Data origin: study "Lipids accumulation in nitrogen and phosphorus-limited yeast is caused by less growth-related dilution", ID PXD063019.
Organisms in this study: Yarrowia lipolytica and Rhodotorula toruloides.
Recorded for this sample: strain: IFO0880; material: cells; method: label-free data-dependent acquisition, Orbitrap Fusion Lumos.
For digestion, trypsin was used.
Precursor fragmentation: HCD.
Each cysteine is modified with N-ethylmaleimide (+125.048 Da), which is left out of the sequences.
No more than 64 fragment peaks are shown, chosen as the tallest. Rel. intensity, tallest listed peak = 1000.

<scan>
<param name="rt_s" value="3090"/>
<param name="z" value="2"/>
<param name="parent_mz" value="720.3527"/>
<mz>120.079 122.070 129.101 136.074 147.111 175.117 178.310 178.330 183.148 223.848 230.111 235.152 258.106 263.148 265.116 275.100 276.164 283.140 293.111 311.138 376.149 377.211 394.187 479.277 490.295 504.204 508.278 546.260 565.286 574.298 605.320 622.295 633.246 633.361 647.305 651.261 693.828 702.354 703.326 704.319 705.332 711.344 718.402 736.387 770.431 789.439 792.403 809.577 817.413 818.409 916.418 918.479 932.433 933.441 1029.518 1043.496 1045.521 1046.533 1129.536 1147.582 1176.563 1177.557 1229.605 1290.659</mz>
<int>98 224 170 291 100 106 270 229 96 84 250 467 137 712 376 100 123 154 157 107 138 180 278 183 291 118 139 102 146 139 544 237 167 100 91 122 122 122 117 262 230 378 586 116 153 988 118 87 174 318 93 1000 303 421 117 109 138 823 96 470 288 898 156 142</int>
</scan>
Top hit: EYTQEALDLTTR, high
Elemental formula: C61H98N16O24; Mass error: -2.2 ppm; Explained intensity: 48%; Backbone bonds with an ion: 10 of 11; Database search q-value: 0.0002; Order not shown by the fragments: E1-Y2
Ion assignments: 175.117: y1, 276.164: y2, 377.211: y3, 490.295: y4, 605.320: y5, 718.402: y6, 789.439: y7, 918.479: y8, 1046.533: y9, 1147.582: y10, 574.298: y10^2, 293.111: b2, 651.261: b5, 1029.518: y9-NH3, 565.286: y10-H2O^2, 275.100: b2-H2O, 376.149: b3-H2O, 504.204: b4-H2O, 633.246: b5-H2O, 265.116: a2, 711.344: precursor-H2O^2, 230.111: internal TQ, 258.106: internal QE, 136.074: Imm-Y